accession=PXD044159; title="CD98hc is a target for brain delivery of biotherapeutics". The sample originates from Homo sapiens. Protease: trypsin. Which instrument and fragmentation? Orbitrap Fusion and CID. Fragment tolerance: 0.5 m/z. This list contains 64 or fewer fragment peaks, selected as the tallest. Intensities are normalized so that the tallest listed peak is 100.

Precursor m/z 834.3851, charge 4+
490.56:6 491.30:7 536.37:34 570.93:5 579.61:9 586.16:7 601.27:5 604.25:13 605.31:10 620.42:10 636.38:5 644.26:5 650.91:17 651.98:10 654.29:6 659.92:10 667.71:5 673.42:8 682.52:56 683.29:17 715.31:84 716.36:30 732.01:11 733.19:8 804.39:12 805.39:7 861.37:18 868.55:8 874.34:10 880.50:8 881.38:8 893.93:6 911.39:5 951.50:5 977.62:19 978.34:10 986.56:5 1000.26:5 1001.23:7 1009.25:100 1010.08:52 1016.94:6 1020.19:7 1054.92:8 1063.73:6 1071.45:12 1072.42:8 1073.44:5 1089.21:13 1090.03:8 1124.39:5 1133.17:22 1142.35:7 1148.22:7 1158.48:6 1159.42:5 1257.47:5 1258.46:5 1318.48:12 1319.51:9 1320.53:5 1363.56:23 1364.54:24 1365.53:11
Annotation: y18^2+ at 1009.25; b5 at 715.31; y12^2+ at 682.52; b8^2+ at 536.37; b5 iso1 at 716.36; y12 iso1 at 1364.54; y12 at 1363.56; b16-H2O^2+ at 977.62; y19^2+ at 1089.21; y5 at 604.25; b10 at 1318.48; y7 at 804.39; b8 at 1071.45; y13^2+ at 732.01; b10^2+ at 659.92; b10 iso1 at 1319.51; y16^2+ at 880.50; b8 iso1 at 1072.42; y7 iso1 at 805.39; b9 at 1158.48; b4 at 644.26; b16^2+ at 986.56; b9 iso1 at 1159.42
Likeliest peptide: (+229.16)-DDPSAPC(+57.02)VSC(+57.02)PC(+57.02)PLSVPSNNFAEGC(+57.02)VLR, probability 0.90
Modifications: a TMT 6/10/11-plex tag on the N-terminus, carbamidomethylation on C7, carbamidomethylation on C10, carbamidomethylation on C12 and carbamidomethylation on C25; Monoisotopic mass: 3333.5089 Da; Error: +0.7 ppm; Explained intensity: 58%; Neutral mass: 3333.511 Da; Order not fixed by the main ion series: D1-S4, P6-V8, P11-C12, P13-S15, P17-F21, A22-E23, G24-R28